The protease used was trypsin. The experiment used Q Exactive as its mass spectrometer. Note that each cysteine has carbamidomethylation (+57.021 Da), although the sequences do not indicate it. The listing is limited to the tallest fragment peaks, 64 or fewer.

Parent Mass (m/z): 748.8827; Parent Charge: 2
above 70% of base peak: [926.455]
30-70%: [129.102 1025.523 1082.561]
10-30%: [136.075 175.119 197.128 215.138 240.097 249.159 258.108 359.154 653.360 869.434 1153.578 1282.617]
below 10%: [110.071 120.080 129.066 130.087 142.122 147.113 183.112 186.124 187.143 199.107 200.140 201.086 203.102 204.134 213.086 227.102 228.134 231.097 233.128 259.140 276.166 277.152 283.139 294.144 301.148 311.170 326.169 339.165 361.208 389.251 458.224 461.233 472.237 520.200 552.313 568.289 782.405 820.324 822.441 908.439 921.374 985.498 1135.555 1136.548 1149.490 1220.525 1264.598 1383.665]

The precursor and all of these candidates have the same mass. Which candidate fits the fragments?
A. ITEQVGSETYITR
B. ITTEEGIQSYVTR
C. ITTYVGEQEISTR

A fits best.

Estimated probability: 99%
Interpreted peaks: immonium Y at 136.075; y(1) at 175.119; a(2) at 187.143; b(2)-H2O at 197.128; QV-CO internal at 200.140; TE-CO internal at 203.102; TE-H2O internal at 213.086; b(2) at 215.138; QV internal at 228.134; TE internal at 231.097; EQ-H2O internal at 240.097; EQ internal at 258.108; y(2)-NH3 at 259.140; y(2) at 276.166; b(3)-H2O at 326.169; TEQ internal at 359.154; y(3) at 389.251; TEQV internal at 458.224; b(4) at 472.237; y(4) at 552.313; y(10)-H2O++ at 568.289; y(5) at 653.360; y(6) at 782.405; y(7) at 869.434; y(8)-H2O at 908.439; y(8) at 926.455; y(9) at 1025.523; y(10)-NH3 at 1136.548; y(10) at 1153.578; y(11) at 1282.617; y(12) at 1383.665
Likely also present: YLAEVTDEDGAEGK (2+), giving y(1) at 147.113; y(2) at 204.134; b(2) at 277.152; y(5) at 461.233; y(8) at 820.324; y(9) at 921.374; y(11) at 1149.490; y(12) at 1220.525